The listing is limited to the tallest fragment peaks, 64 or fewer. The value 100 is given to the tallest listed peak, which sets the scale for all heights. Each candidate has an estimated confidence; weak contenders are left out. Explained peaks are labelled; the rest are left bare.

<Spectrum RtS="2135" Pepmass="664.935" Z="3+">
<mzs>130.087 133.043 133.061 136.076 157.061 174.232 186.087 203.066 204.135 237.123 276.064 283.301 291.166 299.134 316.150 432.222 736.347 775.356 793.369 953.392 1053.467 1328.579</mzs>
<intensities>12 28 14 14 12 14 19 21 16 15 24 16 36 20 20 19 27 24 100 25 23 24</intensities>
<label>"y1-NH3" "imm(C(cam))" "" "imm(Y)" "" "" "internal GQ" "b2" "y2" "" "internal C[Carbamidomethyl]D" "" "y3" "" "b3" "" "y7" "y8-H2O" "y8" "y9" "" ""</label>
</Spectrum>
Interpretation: SDIGQYTC[Carbamidomethyl]DC[Carbamidomethyl]GTDQTSGK [90%]
Elemental formula: C77H121N23O35S2
Calculated monoisotopic mass: 1991.7837 Da
Explained intensity: 70%
Cleavages seen: 7 of 17
Neutral mass: 1991.783 Da
Order taken from the database: S1-D2, G4-D9, T12-T15, G17-K18

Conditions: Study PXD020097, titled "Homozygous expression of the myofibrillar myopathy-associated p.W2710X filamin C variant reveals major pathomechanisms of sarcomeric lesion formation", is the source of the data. The sample under study is from Mus musculus. Sample conditions: material: soleus muscle fiber sarcoplasm, laser-microdissected; extract: tryptic digest. The proteins were cleaved with trypsin. Measured on Q Exactive.